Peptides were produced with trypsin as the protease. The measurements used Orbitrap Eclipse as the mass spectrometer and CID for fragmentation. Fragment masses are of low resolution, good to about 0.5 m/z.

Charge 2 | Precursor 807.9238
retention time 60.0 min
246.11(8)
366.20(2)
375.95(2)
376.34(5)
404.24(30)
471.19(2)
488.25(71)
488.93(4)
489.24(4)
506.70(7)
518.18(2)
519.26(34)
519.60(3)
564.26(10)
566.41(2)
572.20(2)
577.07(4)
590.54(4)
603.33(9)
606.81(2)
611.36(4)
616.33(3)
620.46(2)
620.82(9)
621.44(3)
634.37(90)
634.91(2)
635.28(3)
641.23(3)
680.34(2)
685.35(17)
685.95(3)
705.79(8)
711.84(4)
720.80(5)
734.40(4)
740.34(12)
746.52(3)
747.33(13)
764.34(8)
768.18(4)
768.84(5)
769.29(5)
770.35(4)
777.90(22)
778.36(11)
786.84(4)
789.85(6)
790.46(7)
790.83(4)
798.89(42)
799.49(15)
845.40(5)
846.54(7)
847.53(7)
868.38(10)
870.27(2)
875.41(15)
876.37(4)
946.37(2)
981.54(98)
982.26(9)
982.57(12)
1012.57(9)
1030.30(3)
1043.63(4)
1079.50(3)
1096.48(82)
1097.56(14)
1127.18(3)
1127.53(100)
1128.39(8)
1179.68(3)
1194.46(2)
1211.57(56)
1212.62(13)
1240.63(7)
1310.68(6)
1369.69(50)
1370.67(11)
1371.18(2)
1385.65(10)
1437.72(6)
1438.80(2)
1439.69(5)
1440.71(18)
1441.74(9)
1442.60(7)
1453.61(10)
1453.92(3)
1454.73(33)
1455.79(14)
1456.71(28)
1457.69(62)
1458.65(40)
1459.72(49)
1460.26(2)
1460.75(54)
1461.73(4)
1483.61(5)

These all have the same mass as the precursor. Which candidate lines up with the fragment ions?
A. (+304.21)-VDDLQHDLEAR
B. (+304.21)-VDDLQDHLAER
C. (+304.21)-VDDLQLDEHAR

A

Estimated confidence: 99%
Matched peaks:
- 246.11: y2
- 376.34: a1
- 404.24: b1
- 471.19: y4-NH3
- 488.25: y4
- 519.26: b2
- 564.26: b7 2+
- 603.33: y5
- 616.33: b3-H2O
- 620.82: b8 2+
- 634.37: b3
- 685.35: b9 2+
- 740.34: y6
- 747.33: b4
- 798.89: precursor-H2O 2+
- 868.38: y7
- 875.41: b5
- 876.37: b5 iso1
- 981.54: y8
- 1012.57: b6
- 1079.50: y9-NH3
- 1096.48: y9
- 1097.56: y9 iso1
- 1127.53: b7
- 1128.39: b7 iso1
- 1194.46: y10-NH3
- 1211.57: y10
- 1212.62: y10 iso1
- 1240.63: b8
- 1369.69: b9
- 1370.67: b9 iso1
- 1440.71: b10
- 1441.74: b10 iso1